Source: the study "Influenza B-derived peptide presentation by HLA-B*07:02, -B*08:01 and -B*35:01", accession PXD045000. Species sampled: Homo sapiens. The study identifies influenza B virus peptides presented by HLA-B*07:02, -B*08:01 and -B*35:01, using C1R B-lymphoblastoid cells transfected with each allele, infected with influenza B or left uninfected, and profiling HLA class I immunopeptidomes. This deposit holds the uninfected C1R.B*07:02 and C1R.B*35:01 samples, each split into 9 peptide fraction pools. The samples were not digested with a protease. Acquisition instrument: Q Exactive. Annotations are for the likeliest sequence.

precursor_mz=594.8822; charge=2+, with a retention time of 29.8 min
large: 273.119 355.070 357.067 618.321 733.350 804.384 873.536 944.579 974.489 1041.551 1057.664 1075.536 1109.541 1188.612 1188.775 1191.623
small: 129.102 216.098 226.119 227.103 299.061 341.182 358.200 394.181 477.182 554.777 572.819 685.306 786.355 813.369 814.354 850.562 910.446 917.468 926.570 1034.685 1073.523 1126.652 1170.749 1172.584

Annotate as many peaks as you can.
- b10, 1057.664
- b9, 944.579
- b8, 873.536
- b9-H2O, 926.570
- y7, 850.562
- y9, 1034.685
- b3, 226.119

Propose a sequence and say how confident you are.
{"GPAILRHKALL": "very high, 99%"}

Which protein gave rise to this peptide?
DmX-like protein 1 (DMXL1, Q9Y485), residues 2564 to 2574.

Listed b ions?
b3, b8, b9 and b10.

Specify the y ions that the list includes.
y7 and y9.